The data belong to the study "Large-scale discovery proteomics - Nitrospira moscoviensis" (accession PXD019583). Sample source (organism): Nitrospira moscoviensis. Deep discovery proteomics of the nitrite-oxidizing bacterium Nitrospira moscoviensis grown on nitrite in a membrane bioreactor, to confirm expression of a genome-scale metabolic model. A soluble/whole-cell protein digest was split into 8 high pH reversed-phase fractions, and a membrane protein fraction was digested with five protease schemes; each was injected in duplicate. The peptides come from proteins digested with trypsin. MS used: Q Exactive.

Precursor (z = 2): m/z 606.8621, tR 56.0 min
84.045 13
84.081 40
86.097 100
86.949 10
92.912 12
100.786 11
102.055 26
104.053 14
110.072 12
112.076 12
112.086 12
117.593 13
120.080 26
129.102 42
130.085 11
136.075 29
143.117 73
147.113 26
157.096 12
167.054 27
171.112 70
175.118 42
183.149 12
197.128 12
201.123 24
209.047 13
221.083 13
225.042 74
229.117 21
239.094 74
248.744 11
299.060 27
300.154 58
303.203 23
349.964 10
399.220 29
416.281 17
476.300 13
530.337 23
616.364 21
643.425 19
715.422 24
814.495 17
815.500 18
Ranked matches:
#1 AVEVVVAELK[+27.9949]K, probability 0.90
Mods: formylation on K10
Elemental formula: C55H97N13O17
Theoretical neutral mass: 1211.7125 Da
Share of listed intensity explained: 50%
Cleavages seen: 8 of 10
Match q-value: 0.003
From protein: Chaperonin GroEL (groEL, A0A0K2G9S5)
Residues: 122-132
Fragment assignments:
m/z 84.045: imm(E-H2O)
m/z 84.081: imm(K-NH3)
m/z 86.097: imm(L/I)
m/z 102.055: imm(E)
m/z 129.102: y1-H2O+
m/z 130.085: y1-NH3+
m/z 143.117: a2+
m/z 147.113: y1+
m/z 171.112: b2+
m/z 300.154: b3+
m/z 303.203: y2+
m/z 399.220: b4+
m/z 416.281: y3+
m/z 616.364: y5+
m/z 715.422: y6+
m/z 814.495: y7+